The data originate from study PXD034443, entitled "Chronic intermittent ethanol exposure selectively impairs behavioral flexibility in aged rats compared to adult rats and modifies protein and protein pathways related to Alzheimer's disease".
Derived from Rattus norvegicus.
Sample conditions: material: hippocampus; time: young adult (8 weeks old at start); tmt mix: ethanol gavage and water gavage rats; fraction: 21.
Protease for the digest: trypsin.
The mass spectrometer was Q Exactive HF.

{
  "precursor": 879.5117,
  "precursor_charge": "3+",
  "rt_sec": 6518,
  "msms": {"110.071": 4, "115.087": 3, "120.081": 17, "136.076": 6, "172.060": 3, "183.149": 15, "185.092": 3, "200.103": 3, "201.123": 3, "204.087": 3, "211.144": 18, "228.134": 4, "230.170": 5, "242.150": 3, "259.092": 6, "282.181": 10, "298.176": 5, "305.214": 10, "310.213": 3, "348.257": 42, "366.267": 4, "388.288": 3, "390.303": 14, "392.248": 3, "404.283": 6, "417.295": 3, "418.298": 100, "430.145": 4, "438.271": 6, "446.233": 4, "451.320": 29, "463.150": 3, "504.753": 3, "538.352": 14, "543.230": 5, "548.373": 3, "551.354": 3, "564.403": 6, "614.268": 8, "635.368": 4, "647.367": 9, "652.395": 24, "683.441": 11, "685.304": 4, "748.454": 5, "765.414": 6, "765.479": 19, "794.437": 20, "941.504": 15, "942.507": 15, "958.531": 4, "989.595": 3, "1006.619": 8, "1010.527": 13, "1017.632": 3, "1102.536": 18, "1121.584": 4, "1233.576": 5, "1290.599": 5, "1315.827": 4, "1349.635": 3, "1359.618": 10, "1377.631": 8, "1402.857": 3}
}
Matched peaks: 451.320: y1 | 538.352: y2 | 652.395: y3 | 765.479: y4 | 1006.619: y6 | 1315.827: y9 | 1402.857: y10 | 418.298: b1 | 765.414: b4 | 1121.584: b8 | 635.368: y3-NH3 | 748.454: y4-NH3 | 989.595: y6-NH3 | 390.303: a1 | 242.150: internal AGL | 298.176: internal ISP | 310.213: internal PLV | 438.271: internal PLVQ | 463.150: internal PC(triox)VD | 551.354: internal PLVQL | 305.214: cleaved tag
Proposed peptide: (tmtpro)-IPC(triox)VDAGLISPLVQLLNSK(tmtpro)
Certainty: good
Alternatives: -
Molecular formula: C105[13C]14H204N24[15N]4O35S
Monoisotopic mass: 2635.5116 Da
Error: +0.6 ppm
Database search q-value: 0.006
Source protein: Rap1 GTPase-GDP dissociation stimulator 1 (Rap1gds1, A0A0G2K1D2)
Protein positions: 83-101
Species: Rattus norvegicus
Residues whose order the peaks leave open: P2-V4, D5-L8, P11-V13, Q14-L15